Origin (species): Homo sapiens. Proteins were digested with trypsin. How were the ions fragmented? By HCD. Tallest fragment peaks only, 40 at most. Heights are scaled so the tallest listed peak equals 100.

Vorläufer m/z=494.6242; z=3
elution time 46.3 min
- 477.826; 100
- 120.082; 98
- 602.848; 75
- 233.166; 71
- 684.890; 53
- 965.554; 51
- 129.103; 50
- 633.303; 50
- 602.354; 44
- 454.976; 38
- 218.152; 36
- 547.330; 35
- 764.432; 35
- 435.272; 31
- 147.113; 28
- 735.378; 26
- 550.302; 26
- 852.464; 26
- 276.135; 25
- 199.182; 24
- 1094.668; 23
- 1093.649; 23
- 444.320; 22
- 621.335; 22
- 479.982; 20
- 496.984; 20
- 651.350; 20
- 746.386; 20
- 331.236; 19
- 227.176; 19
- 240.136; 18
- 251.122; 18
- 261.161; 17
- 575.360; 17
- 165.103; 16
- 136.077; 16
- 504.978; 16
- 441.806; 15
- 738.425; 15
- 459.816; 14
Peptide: IFQKLNYMLLAK (0.99)
Formula: C71H116N16O16S | Calculated monoisotopic mass: 1480.8476 Da | Share of listed intensity explained: 56% | Protein match: Interferon-inducible protein AIM2 (AIM2, O14862) | Protein positions: 68-79 | Observed mass: 1480.851 Da
Labelled peaks: 120.082: immonium F, 602.848: y10-NH3++, 233.166: a2+, 684.890: y11++, 965.554: y8+, 129.103: y1-H2O+, 218.152: y2+, 547.330: y9++, 147.113: y1+, 852.464: y7+, 276.135: internal FQ, 199.182: internal LL-CO, 1093.649: y9+, 444.320: y4+, 331.236: y3+, 227.176: internal LL, 261.161: b2+, 575.360: y5+, 136.077: immonium Y, 738.425: y6+